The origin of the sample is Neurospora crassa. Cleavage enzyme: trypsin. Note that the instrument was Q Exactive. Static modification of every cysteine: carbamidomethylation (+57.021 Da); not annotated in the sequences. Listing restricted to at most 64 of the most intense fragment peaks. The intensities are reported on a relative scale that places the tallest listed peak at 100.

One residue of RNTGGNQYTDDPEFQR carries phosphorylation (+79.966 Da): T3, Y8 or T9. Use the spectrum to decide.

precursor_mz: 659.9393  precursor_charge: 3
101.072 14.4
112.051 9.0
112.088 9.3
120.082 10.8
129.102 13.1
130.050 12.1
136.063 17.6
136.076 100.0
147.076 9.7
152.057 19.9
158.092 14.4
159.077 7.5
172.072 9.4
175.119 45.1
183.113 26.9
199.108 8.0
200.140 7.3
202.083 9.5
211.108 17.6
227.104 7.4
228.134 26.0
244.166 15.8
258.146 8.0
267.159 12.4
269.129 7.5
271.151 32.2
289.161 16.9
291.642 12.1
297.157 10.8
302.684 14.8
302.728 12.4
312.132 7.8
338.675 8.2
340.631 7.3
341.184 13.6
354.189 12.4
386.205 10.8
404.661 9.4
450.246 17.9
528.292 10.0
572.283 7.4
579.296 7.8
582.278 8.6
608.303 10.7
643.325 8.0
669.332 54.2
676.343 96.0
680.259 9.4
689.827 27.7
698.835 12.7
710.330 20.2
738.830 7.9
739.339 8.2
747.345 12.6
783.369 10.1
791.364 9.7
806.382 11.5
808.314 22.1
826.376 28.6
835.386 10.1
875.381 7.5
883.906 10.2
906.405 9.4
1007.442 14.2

When tested against b7(2+) at 404.661, b6 at 680.259 and b7 at 808.314, the placement at T3 holds and the placement at Y8 does not. Placement on T3 fits b7(2+) at 404.661, b7 at 808.314 and y8 at 1007.442; placement on T9 does not. The modified site is T3, giving RNT[Phospho]GGNQYTDDPEFQR.

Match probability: 99%
Assigned peaks:
175.119: y1
450.246: y3
579.296: y4
676.343: y5
338.675: y5(2+)
791.364: y6
906.405: y7
1007.442: y8
271.151: b2
680.259: b6
340.631: b6(2+)
808.314: b7
404.661: b7(2+)
158.092: y1-NH3
354.189: b3-H3PO4
582.278: b6-H3PO4
291.642: b6-H3PO4(2+)
710.330: b7-H3PO4
172.072: internal-GN
199.108: internal-PE-CO
227.104: internal-PE
101.072: imm Q
112.088: imm R-NH3
120.082: imm F
136.076: imm Y